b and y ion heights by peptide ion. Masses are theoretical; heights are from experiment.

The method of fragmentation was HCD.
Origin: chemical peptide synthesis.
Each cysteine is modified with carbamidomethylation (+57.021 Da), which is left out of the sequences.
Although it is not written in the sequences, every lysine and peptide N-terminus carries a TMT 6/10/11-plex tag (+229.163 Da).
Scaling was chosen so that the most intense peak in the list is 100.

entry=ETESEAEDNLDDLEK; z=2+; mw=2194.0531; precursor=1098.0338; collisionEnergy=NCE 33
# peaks
359.213|53 b1,376.276|98 y1,460.260|25 b2,505.318|34 y2,589.303|50 b3,618.402|100 y3,676.335|21 b4,733.429|68 y4,805.378|50 b5,848.456|25 y5,
876.415|27 b6,961.540|12 y6,1005.457|25 b7,1075.583|53 y7,1120.484|61 b8,1190.610|18 y8,1234.527|15 b9,1319.653|12 y9,1347.611|8 b10,1390.690|17 y10,
1462.638|21 b11,1519.733|5 y11,1577.665|23 b12,1606.765|10 y12,1690.749|4 b13,1735.807|2 y13,1819.792|4 b14,1836.855|5 y14

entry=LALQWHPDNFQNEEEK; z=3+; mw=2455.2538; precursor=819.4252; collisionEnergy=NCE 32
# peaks
343.254|16 b1,376.276|38 y1,414.291|19 b2,489.790|40 b6^2+,505.318|33 y2,527.375|28 b3,538.316|2 b7^2+,595.830|34 b8^2+,634.361|36 y3,652.851|25 b9^2+,
655.434|100 b4,726.385|21 b10^2+,739.852|52 y10^2+,763.404|27 y4,790.415|16 b11^2+,841.513|77 b5,847.436|7 b12^2+,877.446|39 y5,901.421|2 y12^2+,911.957|5 b13^2+,
976.479|3 b14^2+,978.572|48 b6,1005.505|18 y6,1021.992|1 y14^2+,1041.000|2 b15^2+,1057.511|2 y15^2+,1152.573|13 y7,1190.652|1 b8,1266.616|11 y8,1381.643|5 y9,
1478.696|30 y10

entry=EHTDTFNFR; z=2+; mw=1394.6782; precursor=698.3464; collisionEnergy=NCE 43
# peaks
175.119|69 y1,322.187|19 y2,356.677|56 b4^2+,359.213|83 b1,407.201|24 b5^2+,436.230|13 y3,480.735|3 b6^2+,496.272|45 b2,583.299|12 y4,597.319|7 b3,
684.346|100 y5,712.346|59 b4,799.373|14 y6,813.394|15 b5,900.421|19 y7,960.462|5 b6,1037.480|19 y8,1074.505|8 b7

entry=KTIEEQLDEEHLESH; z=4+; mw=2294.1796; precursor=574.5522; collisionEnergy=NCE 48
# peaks
156.077|100 y1,243.109|34 y2,294.218|11 b1^2+,311.651|7 y5^2+,344.742|39 b2^2+,372.151|11 y3,401.284|32 b3^2+,465.805|73 b4^2+,485.235|8 y4,530.326|52 b5^2+,
587.428|9 b1,594.355|30 b6^2+,650.897|4 b7^2+,688.476|5 b2,708.411|18 b8^2+,772.932|3 b9^2+,801.560|4 b3,930.602|6 b4,1059.645|4 b5

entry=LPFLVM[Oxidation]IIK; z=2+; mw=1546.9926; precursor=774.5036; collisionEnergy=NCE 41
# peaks
343.254|100 b1,376.276|51 y1,440.307|7 b2,489.360|37 y2,587.375|22 b3,602.444|25 y3,700.460|27 b4,749.479|5 y4,799.528|19 b5,848.548|3 y5,
946.563|3 b6,961.632|1 y6,1205.753|3 y8

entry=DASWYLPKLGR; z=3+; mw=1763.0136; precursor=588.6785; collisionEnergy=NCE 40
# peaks
175.119|11 y1,232.140|3 y2,345.197|100 b1,400.271|12 y5^2+,416.234|6 b2,456.813|4 y6^2+,503.266|16 b3,538.345|3 y7^2+,631.385|2 y8^2+,674.901|3 y9^2+,
689.346|19 b4,710.405|10 b8^2+,795.458|4 b10^2+,799.535|16 y5,852.409|12 b5,912.619|4 y6,965.493|4 b6,1075.682|3 y7

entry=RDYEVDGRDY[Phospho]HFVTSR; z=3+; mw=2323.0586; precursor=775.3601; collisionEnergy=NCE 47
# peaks
175.119|100 y1,193.639|5 b1^2+,251.153|29 b2^2+,262.151|32 y2,332.684|3 b3^2+,363.199|41 y3,373.701|5 y6^2+,386.271|24 b1,397.206|20 b4^2+,446.740|3 b5^2+,
462.267|31 y4,501.298|19 b2,504.253|17 b6^2+,532.764|3 b7^2+,609.336|44 y5,659.290|12 y10^2+,664.362|5 b3,668.328|12 b9^2+,746.394|15 y6,793.404|21 b4,
858.372|3 b11^2+,892.473|11 b5,989.424|10 y7,1007.500|20 b6,1064.521|5 b7

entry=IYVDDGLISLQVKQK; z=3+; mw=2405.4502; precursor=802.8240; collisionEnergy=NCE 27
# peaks
343.254|39 b1,376.276|31 y1,431.300|11 y3^2+,480.834|7 y4^2+,504.334|19 y2,506.318|13 b2,544.863|24 y5^2+,601.405|10 y6^2+,605.386|12 b3,644.921|24 y7^2+,
701.463|10 y8^2+,720.413|27 b4,786.516|100 y10^2+,835.440|38 b5,844.030|59 y11^2+,861.592|19 y3,892.461|8 b6,901.543|25 y12^2+,951.077|12 y13^2+,952.069|28 b13^2+,
960.661|10 y4,1005.545|17 b7,1016.098|24 b14^2+,1032.609|52 y14^2+,1088.719|12 y5,1118.630|7 b8,1205.661|8 b9

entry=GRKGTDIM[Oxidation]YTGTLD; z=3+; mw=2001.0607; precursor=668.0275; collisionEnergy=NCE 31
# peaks
134.045|14 y1,247.129|71 y2,348.177|5 y3,405.198|2 y4,506.246|3 y5,537.327|85 b6^2+,593.869|11 b7^2+,667.387|43 b8^2+,669.309|2 y6,748.918|17 b9^2+,
799.442|22 b10^2+,827.953|45 b11^2+,878.477|100 b12^2+,929.428|3 y8,935.019|8 b13^2+,1073.647|2 b6